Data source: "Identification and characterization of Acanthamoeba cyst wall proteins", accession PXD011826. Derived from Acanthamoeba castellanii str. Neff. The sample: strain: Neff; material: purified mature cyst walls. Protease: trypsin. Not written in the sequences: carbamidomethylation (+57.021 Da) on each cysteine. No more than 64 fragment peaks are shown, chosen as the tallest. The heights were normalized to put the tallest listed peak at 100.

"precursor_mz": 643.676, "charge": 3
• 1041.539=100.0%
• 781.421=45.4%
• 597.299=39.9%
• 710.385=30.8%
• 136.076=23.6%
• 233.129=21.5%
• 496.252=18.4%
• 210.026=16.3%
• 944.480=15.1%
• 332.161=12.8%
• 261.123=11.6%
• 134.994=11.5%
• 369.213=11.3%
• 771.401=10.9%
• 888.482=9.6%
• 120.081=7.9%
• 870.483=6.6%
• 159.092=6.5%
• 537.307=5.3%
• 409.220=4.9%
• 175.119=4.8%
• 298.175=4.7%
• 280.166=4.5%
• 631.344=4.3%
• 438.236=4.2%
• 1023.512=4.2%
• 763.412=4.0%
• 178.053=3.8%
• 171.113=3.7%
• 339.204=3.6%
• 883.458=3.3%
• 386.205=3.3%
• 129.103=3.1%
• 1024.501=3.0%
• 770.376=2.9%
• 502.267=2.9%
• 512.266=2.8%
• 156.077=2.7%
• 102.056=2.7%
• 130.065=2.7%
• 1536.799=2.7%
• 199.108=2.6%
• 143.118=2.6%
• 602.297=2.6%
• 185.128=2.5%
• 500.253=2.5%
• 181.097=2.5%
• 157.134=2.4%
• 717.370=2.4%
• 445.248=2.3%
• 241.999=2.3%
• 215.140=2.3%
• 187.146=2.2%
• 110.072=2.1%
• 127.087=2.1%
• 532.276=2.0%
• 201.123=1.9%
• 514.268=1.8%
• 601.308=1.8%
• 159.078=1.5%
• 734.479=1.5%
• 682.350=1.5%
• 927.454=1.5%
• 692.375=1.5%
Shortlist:
- IGYPTVASVPYALTSSFR (prob. 0.99)
PTMs: none | Elemental formula: C90H137N21O26 | Calculated monoisotopic mass: 1928.0044 Da | Bonds covered: 11 of 17 | Measured neutral mass: 1928.006 Da | Residues the ladder does not order: I1-G2, Y3-T5, A7-V9, S16-F17
Peak identities:
ion	m/z
Imm-F	120.081
Imm-Y	136.076
a2+	143.118
int. AL-CO	157.134
int. AS	159.078
b2+	171.113
y1+	175.119
int. PT-H2O	181.097
int. AL	185.128
int. LT-CO	187.146
int. PT	199.108
int. TV	201.123
int. LT	215.140
int. YP-CO	233.129
int. YP	261.123
int. PTV-H2O	280.166
int. PTV	298.175
int. PYA	332.161
int. PTVA	369.213
y3+	409.220
int. PYAL	445.248
y4+	496.252
y9-H2O++	512.266
b5-H2O+	514.268
b5+	532.276
y5+	597.299
b6+	631.344
y6-H2O+	692.375
y6+	710.385
y7-H2O+	763.412
b8-H2O+	771.401
y7+	781.421
b9+	888.482
y8-NH3+	927.454
y8+	944.480
y9-NH3+	1024.501
y9+	1041.539